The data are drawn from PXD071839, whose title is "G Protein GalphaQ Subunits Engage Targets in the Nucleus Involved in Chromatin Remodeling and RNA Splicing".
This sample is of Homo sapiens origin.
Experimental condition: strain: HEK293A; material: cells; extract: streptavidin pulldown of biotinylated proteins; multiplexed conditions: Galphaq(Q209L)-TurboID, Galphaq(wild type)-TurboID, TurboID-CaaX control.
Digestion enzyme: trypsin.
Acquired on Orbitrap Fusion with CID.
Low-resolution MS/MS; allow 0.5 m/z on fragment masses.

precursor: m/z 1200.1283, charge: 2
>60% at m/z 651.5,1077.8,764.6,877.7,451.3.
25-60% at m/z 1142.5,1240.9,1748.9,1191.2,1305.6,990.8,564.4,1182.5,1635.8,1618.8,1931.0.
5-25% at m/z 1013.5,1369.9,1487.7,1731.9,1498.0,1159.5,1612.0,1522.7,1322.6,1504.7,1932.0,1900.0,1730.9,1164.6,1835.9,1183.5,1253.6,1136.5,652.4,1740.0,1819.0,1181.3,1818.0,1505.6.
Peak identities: {"451.3": "y1", "564.4": "y2", "651.5": "y3", "652.4": "y3 isotope", "764.6": "y4", "877.7": "y5", "990.8": "y6", "1013.5": "b8-NH3", "1077.8": "y7", "1136.5": "y16²⁺", "1142.5": "b9-NH3", "1159.5": "b9", "1191.2": "prec-H2O²⁺", "1240.9": "y8", "1305.6": "b10-NH3", "1322.6": "b10", "1369.9": "y9", "1498.0": "y10", "1504.7": "b12-H2O", "1522.7": "b12", "1612.0": "y11", "1618.8": "b13-NH3", "1635.8": "b13", "1730.9": "b14-H2O", "1731.9": "b14-NH3", "1740.0": "y12", "1748.9": "b14", "1818.0": "b15-H2O", "1819.0": "b15-H2O isotope", "1835.9": "b15", "1900.0": "y13", "1931.0": "b16-H2O"}
Putative IDs:
* QEIEC(+57.02)QNQEYSLLLSIK(+304.21): 0.99
Precursor error: +1.9 ppm
Intensity explained: 88%
Bond coverage: 14 of 16
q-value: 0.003
Order not fixed by the main ion series: E2-E4